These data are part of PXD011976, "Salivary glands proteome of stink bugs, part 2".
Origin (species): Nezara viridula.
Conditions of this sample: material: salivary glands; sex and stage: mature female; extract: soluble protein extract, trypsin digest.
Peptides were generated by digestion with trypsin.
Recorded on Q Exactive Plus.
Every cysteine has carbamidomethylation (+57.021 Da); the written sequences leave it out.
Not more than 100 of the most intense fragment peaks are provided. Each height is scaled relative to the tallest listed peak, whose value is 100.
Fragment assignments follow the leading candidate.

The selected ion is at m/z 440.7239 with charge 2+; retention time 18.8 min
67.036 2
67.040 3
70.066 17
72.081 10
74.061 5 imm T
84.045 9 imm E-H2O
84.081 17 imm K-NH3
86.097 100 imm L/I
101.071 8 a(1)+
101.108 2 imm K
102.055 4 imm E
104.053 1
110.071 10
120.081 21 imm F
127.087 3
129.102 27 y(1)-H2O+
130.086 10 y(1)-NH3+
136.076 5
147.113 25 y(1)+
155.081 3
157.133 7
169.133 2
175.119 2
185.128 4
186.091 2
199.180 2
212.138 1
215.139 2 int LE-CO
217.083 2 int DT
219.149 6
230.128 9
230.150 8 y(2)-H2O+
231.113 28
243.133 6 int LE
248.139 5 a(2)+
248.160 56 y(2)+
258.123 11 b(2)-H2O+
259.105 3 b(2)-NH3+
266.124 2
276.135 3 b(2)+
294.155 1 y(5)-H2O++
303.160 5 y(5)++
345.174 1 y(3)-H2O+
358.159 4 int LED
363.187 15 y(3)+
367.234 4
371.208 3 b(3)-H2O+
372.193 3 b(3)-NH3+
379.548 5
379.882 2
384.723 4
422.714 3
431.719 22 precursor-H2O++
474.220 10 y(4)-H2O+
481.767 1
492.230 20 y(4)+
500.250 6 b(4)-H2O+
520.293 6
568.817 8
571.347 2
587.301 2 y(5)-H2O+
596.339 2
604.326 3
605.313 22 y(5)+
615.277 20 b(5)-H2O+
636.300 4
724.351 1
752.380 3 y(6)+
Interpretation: QFLEDTK (0.99)
Calculated mass: 879.4338 Da | Precursor mass error: -0.6 ppm | Backbone bonds with an ion: 6 of 6 | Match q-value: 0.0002 | Organism: Nezara viridula | Neutral mass: 879.433 Da | Stretches of unproven order: none